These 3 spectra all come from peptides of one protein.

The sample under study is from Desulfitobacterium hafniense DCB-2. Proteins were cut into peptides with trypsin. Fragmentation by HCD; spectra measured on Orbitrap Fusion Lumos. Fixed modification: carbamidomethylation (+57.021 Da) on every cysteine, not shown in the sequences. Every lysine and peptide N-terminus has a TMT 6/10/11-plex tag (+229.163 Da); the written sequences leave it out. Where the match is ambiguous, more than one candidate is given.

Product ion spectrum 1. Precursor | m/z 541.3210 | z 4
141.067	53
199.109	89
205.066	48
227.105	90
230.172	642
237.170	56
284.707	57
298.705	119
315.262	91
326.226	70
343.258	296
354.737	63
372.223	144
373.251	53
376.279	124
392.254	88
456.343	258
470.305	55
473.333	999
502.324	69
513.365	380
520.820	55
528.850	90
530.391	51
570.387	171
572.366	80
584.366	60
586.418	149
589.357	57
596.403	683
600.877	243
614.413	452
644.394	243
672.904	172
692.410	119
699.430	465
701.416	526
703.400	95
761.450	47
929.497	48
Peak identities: 376.28 = y1 +K, 473.33 = y2 +P, 237.17 = y2++, 699.43 = y4 +PE, 528.85 = y5++ +K, 572.37 = y6++ +S, 600.88 = y7++ +G, 644.39 = y8++ +S, 672.90 = y9++ +G, 701.42 = y10++ +G, 343.26 = b1 +L, 456.34 = b2 +L, 513.37 = b3 +G, 614.41 = b4 +T, 761.45 = b5 +M(+15.99), 584.37 = y3-H2O, 692.41 = y10-H2O++, 596.40 = b4-H2O, 315.26 = a1, 586.42 = a4, 199.11 = internal-PE-CO, 205.07 = internal-M(+15.99)G, 227.11 = internal-PE, 502.32 = internal-GSK, 589.36 = internal-SGSK, 230.17 = whole tag
Match: LLGTM(+15.99)GGSGSKPEPK
Confidence in the match: 0.99
Also possible: none

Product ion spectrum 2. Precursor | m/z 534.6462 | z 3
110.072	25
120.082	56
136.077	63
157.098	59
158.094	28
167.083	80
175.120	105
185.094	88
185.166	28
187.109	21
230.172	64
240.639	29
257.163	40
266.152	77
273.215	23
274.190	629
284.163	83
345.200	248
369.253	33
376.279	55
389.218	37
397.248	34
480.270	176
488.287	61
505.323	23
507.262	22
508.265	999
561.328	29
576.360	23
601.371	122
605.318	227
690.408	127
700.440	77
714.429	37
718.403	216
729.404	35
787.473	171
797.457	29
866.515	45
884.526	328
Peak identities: 175.12 = y1 +R, 274.19 = y2 +V, 389.22 = y3 +D, 488.29 = y4 +V, 601.37 = y5 +I, 700.44 = y6 +V, 787.47 = y7 +S, 884.53 = y8 +P, 345.20 = b1 +D, 508.27 = b2 +Y, 605.32 = b3 +P, 718.40 = b4 +I, 158.09 = y1-NH3, 257.16 = y2-NH3, 866.52 = y8-H2O, 480.27 = a2, 690.41 = a4, 157.10 = internal-PS-CO, 167.08 = internal-PS-H2O, 185.09 = internal-PS, 187.11 = internal-SV, 266.15 = internal-PSV-H2O, 284.16 = internal-PSV, 397.25 = internal-IPSV, 136.08 = immonium Y, 230.17 = whole tag
Match: DYPIPSVIVDVR
Confidence in the match: 0.99
Also possible: none

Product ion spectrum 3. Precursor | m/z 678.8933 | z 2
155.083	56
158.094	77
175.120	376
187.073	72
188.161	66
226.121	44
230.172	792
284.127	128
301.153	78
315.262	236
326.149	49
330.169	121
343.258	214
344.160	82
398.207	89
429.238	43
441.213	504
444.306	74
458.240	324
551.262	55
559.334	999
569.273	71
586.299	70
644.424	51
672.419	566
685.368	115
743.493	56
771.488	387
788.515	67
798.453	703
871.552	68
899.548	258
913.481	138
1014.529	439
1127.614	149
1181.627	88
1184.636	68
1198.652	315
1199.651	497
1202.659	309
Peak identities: 175.12 = y1 +R, 458.24 = y4 +PGE, 586.30 = y5 +Q, 685.37 = y6 +V, 798.45 = y7 +I, 913.48 = y8 +D, 1014.53 = y9 +T, 343.26 = b1 +I, 444.31 = b2 +T, 559.33 = b3 +D, 672.42 = b4 +I, 771.49 = b5 +V, 899.55 = b6 +Q, 158.09 = y1-NH3, 344.16 = y3-NH3, 441.21 = y4-NH3, 569.27 = y5-NH3, 315.26 = a1, 644.42 = a4, 743.49 = a5, 871.55 = a6, 155.08 = internal-PG, 187.07 = internal-GE, 226.12 = internal-QP, 284.13 = internal-PGE, 330.17 = internal-TDI, 429.24 = internal-TDIV, 230.17 = whole tag
Match: ITDIVQPGER
Confidence in the match: 0.99
Also possible: none

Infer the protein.
CheC, inhibitor of MCP methylation / FliN fusion protein (Dhaf_4142, B8FTQ8).

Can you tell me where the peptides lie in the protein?
DYPIPSVIVDVR (82-93), LLGTMGGSGSKPEPK (224-238), ITDIVQPGER (400-409).

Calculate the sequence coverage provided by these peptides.
Together they cover 37 out of 417 residues (9%).